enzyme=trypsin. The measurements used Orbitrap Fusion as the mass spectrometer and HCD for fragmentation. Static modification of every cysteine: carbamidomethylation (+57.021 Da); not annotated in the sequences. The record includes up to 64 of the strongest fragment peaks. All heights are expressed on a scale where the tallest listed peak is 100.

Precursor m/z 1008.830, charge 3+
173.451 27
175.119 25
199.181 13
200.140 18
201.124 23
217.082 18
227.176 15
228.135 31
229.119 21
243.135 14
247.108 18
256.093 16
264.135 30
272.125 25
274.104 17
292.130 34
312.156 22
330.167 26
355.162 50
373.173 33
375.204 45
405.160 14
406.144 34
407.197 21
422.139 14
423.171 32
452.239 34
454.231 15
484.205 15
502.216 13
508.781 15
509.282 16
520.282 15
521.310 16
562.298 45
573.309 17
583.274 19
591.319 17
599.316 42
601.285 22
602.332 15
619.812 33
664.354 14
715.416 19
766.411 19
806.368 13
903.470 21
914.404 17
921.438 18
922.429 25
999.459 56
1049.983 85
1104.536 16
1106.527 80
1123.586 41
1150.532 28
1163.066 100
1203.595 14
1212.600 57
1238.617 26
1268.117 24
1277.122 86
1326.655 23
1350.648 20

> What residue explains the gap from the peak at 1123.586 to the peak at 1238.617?
A gap of 115.031 fits aspartate (D), residue mass 115.027.

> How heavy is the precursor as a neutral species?
3023.468 Da, from (m/z − 1.00728) × 3.

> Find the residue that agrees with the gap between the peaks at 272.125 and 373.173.
Peak-to-peak difference 101.048; matches threonine (T), residue mass 101.048.

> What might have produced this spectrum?
1) VGDTVEVLITGLSEEEDDQEYITASRR (99%)

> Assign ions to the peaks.
y1 = 175.119, int LI-28 = 199.181, int TV = 201.124, int DT = 217.082, int LI = 227.176, int VE = 229.119, int GDT-18 = 256.093, b3 = 272.125, int GDT = 274.104, int TVE-18 = 312.156, int TVE = 330.167, b4-18 = 355.162, b4 = 373.173, b5-18 = 454.231, y9^2+ = 562.298, y5-17 = 573.309, b6-18 = 583.274, b6 = 601.285, y10^2+ = 619.812, y13^2+ = 806.368, y15^2+ = 914.404, y17^2+ = 999.459, y18^2+ = 1049.983, y19^2+ = 1106.527, y9 = 1123.586, y20^2+ = 1163.066, y21-18^2+ = 1203.595, y21^2+ = 1212.600, y10 = 1238.617, y22-18^2+ = 1268.117, y22^2+ = 1277.122, y23^2+ = 1326.655

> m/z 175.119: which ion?
Peak at m/z 175.119, assigned y1: the last residue (R), charge 1+.

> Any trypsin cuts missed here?
Missed cleavage count: 1; located after R26.

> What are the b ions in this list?
b3, b4 and b6.